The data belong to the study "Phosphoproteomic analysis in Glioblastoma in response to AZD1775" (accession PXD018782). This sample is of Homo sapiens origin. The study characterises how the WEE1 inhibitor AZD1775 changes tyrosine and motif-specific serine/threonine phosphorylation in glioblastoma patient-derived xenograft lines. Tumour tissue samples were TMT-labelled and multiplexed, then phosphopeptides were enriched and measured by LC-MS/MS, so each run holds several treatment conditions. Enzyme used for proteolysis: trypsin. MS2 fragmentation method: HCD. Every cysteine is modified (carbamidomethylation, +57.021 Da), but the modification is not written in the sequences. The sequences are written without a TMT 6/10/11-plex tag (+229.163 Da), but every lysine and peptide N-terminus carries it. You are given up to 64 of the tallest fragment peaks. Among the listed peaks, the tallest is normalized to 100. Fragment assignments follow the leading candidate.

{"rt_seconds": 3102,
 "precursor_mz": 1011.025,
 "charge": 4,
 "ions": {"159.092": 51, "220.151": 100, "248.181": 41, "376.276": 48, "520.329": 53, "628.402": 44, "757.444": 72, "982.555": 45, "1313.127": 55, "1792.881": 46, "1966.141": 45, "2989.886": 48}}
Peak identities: 757.444 (b4+) | 520.329 (y3+) | 159.092 (immonium W) | 376.276 (y1+) | 982.555 (b6+) | 628.402 (b3+)
Best hit: WLVEPQIDDPNSNLEEAINEAEAITSVNSLGSK (60%)